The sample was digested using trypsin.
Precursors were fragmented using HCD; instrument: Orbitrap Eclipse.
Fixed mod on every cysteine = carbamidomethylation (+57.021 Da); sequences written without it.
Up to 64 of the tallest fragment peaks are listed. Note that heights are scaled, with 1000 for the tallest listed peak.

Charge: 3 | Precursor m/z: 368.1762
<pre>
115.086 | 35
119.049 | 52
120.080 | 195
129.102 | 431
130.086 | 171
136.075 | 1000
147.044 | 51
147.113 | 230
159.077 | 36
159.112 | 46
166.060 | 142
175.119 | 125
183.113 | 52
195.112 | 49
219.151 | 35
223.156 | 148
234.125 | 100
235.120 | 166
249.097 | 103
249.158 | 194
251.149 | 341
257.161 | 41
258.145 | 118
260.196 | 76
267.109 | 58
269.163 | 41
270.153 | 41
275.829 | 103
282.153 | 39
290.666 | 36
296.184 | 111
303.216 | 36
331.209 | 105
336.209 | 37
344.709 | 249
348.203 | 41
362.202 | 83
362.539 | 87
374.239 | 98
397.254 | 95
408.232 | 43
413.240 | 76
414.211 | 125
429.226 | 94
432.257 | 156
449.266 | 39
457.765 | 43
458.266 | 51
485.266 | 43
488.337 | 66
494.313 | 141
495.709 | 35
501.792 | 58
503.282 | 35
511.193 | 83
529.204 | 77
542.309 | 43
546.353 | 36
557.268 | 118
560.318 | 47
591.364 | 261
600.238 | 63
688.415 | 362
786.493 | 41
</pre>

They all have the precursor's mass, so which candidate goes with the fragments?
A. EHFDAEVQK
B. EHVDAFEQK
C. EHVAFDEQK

It is A, EHFDAEVQK. Matches among the b and y ions: 6 for A, 2 for B and 2 for C.

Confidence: 0.99
Marked peaks: [(120.08, "imm. F"), (129.10, "y1-H2O"), (130.09, "y1-NH3"), (147.11, "y1"), (249.10, "b2-H2O"), (257.16, "y2-H2O"), (258.15, "y2-NH3"), (267.11, "b2"), (374.24, "y3"), (485.27, "y4-H2O"), (503.28, "y4"), (511.19, "b4-H2O"), (529.20, "b4"), (600.24, "b5")]
Likely also present: YLHPPPHLK, 3+, precursor 367.88. Ions: y2 260.20, y3 397.25, b3 414.21, y5 591.36, y6 688.42